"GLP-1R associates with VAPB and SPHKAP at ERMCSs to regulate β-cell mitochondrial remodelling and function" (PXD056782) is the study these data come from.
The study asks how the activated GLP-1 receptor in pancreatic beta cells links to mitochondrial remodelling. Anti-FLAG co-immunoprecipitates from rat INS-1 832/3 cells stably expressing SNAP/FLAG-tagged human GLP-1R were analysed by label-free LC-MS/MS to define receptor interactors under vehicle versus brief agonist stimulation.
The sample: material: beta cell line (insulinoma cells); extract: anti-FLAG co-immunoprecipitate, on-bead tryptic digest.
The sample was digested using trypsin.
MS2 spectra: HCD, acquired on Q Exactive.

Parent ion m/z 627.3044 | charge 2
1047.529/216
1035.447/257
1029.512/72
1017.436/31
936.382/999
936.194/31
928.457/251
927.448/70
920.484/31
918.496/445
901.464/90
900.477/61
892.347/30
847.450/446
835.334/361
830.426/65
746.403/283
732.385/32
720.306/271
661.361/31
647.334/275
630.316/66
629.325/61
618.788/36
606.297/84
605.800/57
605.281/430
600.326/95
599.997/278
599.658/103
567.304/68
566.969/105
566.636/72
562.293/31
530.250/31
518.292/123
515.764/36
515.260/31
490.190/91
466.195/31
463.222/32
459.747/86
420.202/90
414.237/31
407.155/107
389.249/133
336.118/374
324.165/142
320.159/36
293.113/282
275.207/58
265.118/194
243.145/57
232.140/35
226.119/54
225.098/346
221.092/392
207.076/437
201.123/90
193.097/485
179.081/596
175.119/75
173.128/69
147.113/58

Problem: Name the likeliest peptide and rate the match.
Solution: [Carbamyl]-YEATVEENKK
Match probability: 85%

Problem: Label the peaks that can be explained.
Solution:
* 147.113 = y1
* 275.207 = y2
* 389.249 = y3
* 518.292 = y4
* 647.334 = y5
* 746.403 = y6
* 847.450 = y7
* 918.496 = y8
* 459.747 = y8++
* 1047.529 = y9
* 207.076 = b1
* 336.118 = b2
* 407.155 = b3
* 629.325 = y5-H2O
* 830.426 = y7-NH3
* 900.477 = y8-H2O
* 901.464 = y8-NH3
* 1029.512 = y9-H2O
* 515.260 = y9-H2O++
* 490.190 = b4-H2O
* 179.081 = a1
* 618.788 = prec-NH3++
* 173.128 = internal-TV-CO
* 201.123 = internal-TV
* 243.145 = internal-NK
* 515.764 = y9-H2O++ M+1

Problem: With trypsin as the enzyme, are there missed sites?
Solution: Missed sites: 1, after K9.